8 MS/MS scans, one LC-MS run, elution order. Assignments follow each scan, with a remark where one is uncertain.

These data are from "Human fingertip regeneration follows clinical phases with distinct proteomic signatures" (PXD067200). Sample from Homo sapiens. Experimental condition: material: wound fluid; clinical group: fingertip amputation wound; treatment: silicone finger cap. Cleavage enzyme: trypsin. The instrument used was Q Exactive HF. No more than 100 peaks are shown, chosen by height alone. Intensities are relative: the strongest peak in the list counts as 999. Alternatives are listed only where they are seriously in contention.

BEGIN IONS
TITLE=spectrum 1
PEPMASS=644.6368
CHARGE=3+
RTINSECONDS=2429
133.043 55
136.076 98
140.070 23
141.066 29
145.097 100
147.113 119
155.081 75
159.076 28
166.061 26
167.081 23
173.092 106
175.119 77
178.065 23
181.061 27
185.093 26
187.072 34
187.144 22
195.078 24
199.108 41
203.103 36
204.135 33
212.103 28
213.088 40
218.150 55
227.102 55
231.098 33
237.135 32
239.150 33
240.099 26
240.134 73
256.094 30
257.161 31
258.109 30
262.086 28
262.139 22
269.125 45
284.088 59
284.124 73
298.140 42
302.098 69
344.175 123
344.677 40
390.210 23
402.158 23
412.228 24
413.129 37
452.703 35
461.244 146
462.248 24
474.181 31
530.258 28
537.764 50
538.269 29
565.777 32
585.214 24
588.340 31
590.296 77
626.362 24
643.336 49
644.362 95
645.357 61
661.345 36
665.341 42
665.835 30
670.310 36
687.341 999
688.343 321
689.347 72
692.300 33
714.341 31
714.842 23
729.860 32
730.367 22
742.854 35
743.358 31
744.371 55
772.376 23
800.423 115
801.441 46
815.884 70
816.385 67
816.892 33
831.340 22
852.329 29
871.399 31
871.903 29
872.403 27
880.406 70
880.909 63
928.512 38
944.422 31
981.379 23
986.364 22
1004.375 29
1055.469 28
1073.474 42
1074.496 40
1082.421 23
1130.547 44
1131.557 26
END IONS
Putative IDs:
#1 ATED(cam)EGSEQKIPEATNR (confidence 90%)
Fragment matches: [(145.10, "a2"), (155.08, "b2-H2O"), (159.08, "internal EG-CO"), (173.09, "b2"), (175.12, "y1"), (187.07, "internal EG"), (199.11, "internal PE-CO"), (203.10, "internal TE-CO"), (213.09, "internal TE-H2O"), (227.10, "internal PE"), (231.10, "internal TE"), (240.10, "internal EQ-H2O"), (257.16, "internal QK"), (258.11, "internal EQ"), (284.09, "internal ED(cam)-H2O"), (284.12, "b3-H2O"), (298.14, "internal PEA"), (302.10, "internal ED(cam)"), (344.18, "y6++"), (344.68, "y6++ 13C"), (390.21, "y3"), (402.16, "internal GSEQ"), (461.24, "y4"), (462.25, "y4 13C"), (474.18, "b4"), (585.21, "b5-H2O"), (590.30, "y5"), (665.34, "y12++"), (670.31, "y6-NH3"), (687.34, "y6"), (688.34, "y6 13C"), (689.35, "y6 13C2"), (729.86, "y13++"), (730.37, "y13++ 13C"), (800.42, "y7"), (815.88, "y14++"), (816.39, "y14++ 13C"), (816.89, "y14++ 13C2"), (871.40, "y15-H2O++"), (871.90, "y15-H2O++ 13C"), (872.40, "y15-H2O++ 13C2"), (880.41, "y15++"), (880.91, "y15++ 13C"), (928.51, "y8"), (986.36, "b9-H2O"), (1004.38, "b9")]

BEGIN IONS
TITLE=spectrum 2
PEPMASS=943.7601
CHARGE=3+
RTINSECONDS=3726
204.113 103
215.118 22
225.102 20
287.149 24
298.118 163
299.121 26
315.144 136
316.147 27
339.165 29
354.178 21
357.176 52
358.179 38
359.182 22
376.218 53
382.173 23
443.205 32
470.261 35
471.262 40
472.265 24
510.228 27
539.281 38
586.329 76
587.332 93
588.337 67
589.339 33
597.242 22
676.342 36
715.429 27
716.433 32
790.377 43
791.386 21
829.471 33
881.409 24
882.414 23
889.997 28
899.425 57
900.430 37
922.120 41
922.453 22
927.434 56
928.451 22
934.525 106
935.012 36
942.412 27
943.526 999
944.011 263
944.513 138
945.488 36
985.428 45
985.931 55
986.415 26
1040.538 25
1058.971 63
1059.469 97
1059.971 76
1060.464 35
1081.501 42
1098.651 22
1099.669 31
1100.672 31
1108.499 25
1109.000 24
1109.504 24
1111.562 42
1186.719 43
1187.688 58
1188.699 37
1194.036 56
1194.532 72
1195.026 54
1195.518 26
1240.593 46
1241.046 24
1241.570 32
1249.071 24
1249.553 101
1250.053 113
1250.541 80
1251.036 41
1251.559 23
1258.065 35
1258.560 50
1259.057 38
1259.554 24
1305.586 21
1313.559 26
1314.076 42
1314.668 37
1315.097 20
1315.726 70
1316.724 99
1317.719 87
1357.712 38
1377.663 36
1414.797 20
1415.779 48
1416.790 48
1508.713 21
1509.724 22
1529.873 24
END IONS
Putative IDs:
#1 WQQGNVFSC(cam)S(fo)VMHEALHNHYTQK (confidence 45%)
#2 WQQGNVFS(fo)C(cam)SVMHEALHNHYTQK (confidence 45%)
Too few site-determining ions to place the modification firmly.
Fragment matches (first sequence): [(287.15, "a2"), (298.12, "b2-NH3"), (299.12, "b2-NH3 13C"), (315.14, "b2"), (316.15, "b2 13C"), (376.22, "y3"), (443.21, "b3"), (539.28, "y4"), (597.24, "b5-NH3"), (676.34, "y5"), (790.38, "y6"), (791.39, "y6 13C"), (927.43, "y7"), (985.43, "y16++"), (985.93, "y16++ 13C"), (1040.54, "y8"), (1058.97, "y17++"), (1059.47, "y17++ 13C"), (1059.97, "y17++ 13C2"), (1060.46, "y17++ 13C3"), (1108.50, "y18++"), (1109.00, "y18++ 13C"), (1109.50, "y18++ 13C2"), (1111.56, "y9"), (1194.04, "y20++"), (1194.53, "y20++ 13C"), (1195.03, "y20++ 13C2"), (1195.52, "y20++ 13C3"), (1240.59, "y10"), (1249.07, "y21-H2O++"), (1249.55, "y21-NH3++"), (1250.05, "y21-NH3++ 13C"), (1258.07, "y21++"), (1258.56, "y21++ 13C"), (1259.06, "y21++ 13C2"), (1259.55, "y21++ 13C3"), (1313.56, "y22-NH3++"), (1377.66, "y11"), (1508.71, "y12"), (1509.72, "y12 13C")]

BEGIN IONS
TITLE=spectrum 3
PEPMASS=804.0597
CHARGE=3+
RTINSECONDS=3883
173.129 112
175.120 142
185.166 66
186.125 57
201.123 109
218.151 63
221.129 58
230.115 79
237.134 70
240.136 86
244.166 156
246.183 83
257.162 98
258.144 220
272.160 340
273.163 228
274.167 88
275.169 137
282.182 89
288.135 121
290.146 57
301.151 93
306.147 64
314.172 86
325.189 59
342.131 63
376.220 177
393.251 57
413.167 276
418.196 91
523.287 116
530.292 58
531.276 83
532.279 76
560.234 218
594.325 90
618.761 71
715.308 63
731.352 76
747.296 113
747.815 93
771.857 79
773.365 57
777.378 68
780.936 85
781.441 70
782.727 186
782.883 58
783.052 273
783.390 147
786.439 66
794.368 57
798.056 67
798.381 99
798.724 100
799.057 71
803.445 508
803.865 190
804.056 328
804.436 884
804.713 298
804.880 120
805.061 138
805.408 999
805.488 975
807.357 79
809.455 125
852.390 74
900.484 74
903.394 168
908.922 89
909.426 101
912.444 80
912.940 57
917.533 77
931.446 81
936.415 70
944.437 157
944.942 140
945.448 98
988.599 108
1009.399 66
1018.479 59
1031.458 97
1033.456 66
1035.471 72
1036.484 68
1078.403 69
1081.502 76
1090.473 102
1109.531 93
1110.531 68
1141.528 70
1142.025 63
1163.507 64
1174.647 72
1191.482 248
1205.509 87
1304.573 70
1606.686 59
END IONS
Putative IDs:
#1 KGDTFSC(cam)M(ox)VGHE(cam)ALPLAFTQK (confidence 85%)
Fragment matches: [(186.13, "b2"), (257.16, "y2-H2O"), (258.14, "y2-NH3"), (275.17, "y2"), (282.18, "internal ALP"), (301.15, "b3"), (376.22, "y3"), (523.29, "y4"), (594.33, "y5"), (618.76, "b11++"), (782.73, "precursor-CH4SO+++"), (786.44, "y7-H2O"), (798.06, "precursor-H2O+++"), (804.06, "precursor+++"), (852.39, "b15++"), (908.92, "b16++"), (909.43, "b16++ 13C"), (917.53, "y8"), (931.45, "y16++"), (944.44, "b17++"), (944.94, "b17++ 13C"), (945.45, "b17++ 13C2"), (988.60, "y9"), (1109.53, "y20-CH4SO++"), (1141.53, "y20++"), (1142.03, "y20++ 13C"), (1174.65, "y10"), (1606.69, "b14")]

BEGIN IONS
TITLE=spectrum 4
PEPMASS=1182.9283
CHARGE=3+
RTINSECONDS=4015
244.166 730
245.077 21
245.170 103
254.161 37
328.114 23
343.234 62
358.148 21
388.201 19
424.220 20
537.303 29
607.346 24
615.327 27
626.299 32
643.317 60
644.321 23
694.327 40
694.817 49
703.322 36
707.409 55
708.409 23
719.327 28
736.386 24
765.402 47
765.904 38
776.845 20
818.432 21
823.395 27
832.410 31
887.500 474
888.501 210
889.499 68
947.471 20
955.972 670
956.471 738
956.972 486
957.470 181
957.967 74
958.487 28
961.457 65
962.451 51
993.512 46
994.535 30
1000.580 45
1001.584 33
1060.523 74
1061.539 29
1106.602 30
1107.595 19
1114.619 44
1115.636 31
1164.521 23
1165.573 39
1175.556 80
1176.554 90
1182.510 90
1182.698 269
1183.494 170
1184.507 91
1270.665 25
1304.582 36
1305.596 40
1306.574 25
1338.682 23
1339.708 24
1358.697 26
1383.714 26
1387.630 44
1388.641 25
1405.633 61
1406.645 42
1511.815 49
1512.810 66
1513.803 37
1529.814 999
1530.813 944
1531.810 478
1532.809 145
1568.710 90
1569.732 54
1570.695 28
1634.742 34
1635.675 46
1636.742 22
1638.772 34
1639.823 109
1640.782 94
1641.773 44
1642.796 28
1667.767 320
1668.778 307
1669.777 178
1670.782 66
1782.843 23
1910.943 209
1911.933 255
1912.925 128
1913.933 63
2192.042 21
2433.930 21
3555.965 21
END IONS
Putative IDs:
#1 SPPREGAYIHGLFMEGAC(cam)WDTQAGIITEAKLK (confidence 35%)
Fragment matches: [(1061.54, "y19++"), (1165.57, "b11"), (1667.77, "b15-H2O"), (1668.78, "b15-H2O 13C"), (1669.78, "b15-H2O 13C2"), (1670.78, "b15-H2O 13C3")]

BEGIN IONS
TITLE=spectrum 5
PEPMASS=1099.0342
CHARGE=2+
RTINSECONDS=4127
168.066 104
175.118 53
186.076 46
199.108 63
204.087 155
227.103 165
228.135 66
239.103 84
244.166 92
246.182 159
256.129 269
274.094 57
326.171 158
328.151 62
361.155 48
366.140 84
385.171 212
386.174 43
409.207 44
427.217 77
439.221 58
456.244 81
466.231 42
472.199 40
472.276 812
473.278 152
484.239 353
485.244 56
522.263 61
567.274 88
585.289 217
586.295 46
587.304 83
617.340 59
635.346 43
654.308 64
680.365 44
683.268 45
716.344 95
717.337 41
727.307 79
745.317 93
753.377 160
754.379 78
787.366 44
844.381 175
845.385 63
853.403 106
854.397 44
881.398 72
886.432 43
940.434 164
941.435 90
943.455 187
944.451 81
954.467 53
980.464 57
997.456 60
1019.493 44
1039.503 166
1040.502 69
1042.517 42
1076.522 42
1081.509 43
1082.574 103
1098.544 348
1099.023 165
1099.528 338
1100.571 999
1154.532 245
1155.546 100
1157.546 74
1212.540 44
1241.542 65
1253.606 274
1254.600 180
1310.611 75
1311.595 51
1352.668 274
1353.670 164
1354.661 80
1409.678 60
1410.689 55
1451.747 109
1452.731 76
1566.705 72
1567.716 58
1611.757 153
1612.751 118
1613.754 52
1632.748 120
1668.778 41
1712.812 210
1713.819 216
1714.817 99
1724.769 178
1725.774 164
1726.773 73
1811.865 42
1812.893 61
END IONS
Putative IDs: unassigned

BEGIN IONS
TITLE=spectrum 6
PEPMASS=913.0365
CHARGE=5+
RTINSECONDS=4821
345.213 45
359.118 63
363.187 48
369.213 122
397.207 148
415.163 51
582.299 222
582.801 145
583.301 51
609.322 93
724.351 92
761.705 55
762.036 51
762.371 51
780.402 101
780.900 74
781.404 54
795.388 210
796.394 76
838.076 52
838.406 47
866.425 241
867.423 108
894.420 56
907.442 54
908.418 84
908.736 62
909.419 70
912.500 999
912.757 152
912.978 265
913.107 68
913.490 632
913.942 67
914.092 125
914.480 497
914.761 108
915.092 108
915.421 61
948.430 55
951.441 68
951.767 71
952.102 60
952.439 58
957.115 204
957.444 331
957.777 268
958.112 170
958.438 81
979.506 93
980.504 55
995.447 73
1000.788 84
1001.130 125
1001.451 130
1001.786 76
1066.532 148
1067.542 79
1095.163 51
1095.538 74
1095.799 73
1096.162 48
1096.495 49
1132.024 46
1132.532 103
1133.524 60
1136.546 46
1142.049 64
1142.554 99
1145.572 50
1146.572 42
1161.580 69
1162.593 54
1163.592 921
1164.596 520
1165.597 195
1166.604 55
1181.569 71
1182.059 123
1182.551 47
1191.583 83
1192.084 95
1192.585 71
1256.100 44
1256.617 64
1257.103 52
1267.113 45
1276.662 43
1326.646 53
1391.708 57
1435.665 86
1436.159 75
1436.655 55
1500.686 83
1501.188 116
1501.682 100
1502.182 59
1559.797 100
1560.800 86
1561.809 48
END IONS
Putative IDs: no confident match

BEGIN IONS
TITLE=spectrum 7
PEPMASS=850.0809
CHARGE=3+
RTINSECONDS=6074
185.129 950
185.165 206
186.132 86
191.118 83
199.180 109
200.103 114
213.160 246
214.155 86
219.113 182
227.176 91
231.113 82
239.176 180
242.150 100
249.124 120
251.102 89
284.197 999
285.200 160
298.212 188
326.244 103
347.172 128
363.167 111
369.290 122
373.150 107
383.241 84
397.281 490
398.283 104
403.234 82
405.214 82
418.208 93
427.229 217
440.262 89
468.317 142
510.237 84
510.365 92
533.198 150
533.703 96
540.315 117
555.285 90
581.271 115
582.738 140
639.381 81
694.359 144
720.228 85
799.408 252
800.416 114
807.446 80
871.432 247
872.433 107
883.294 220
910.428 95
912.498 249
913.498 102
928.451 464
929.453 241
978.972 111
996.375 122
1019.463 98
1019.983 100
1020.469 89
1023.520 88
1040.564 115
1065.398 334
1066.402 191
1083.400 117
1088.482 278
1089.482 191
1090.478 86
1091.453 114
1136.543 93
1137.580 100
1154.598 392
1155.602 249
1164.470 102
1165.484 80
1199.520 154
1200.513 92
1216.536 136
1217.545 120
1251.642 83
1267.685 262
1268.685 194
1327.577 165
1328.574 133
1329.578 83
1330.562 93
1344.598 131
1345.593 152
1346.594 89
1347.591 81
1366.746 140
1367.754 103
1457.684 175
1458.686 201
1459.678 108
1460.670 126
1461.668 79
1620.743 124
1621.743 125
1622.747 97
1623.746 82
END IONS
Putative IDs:
#1 M(ox)PC(cam)AEDYLSVVLNQLC(cam)VLHE(me)K (confidence 85%)
Fragment matches: [(427.23, "y3"), (540.32, "y4"), (639.38, "y5"), (720.23, "b6"), (799.41, "y6"), (800.42, "y6 13C"), (883.29, "b7"), (912.50, "y7"), (913.50, "y7 13C"), (996.38, "b8"), (1023.52, "y8-NH3"), (1040.56, "y8"), (1065.40, "b9-H2O"), (1066.40, "b9-H2O 13C"), (1083.40, "b9"), (1137.58, "y9-NH3"), (1154.60, "y9"), (1155.60, "y9 13C"), (1164.47, "b10-H2O"), (1217.55, "b11-CH4SO"), (1267.69, "y10"), (1268.69, "y10 13C"), (1366.75, "y11"), (1367.75, "y11 13C")]

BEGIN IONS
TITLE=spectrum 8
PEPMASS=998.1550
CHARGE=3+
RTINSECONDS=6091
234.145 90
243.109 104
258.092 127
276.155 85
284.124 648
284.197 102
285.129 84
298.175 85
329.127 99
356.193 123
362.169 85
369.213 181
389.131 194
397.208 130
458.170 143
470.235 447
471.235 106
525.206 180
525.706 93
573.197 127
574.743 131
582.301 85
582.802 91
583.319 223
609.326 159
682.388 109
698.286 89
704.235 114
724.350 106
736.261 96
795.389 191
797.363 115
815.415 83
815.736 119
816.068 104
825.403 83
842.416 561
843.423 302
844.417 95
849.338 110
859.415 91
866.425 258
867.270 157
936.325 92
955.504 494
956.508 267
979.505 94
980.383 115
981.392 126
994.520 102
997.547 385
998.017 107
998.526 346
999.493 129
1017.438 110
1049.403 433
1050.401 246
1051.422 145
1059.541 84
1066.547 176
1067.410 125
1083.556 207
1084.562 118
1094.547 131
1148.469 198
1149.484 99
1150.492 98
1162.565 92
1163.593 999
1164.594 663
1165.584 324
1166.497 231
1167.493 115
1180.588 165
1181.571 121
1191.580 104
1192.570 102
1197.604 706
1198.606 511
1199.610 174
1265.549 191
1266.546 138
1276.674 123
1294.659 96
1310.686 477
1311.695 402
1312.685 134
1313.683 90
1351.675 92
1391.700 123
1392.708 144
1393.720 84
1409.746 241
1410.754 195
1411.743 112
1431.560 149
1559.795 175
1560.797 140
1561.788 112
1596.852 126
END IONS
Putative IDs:
#1 ELNARPMEVFM(ox)C(cam)SVLKRQGYGEGFR with an M+2 precursor (confidence 30%)
#2 ELNARPM(ox)EVFMC(cam)SVLKRQGYGEGFR with an M+2 precursor (confidence 20%)
Too few site-determining ions to place the modification firmly.
Fragment matches (first sequence): [(1094.55, "b18-H2O++"), (1180.59, "y10-NH3"), (1197.60, "y10"), (1198.61, "y10 13C"), (1199.61, "y10 13C2"), (1310.69, "y11"), (1311.70, "y11 13C"), (1409.75, "y12"), (1410.75, "y12 13C")]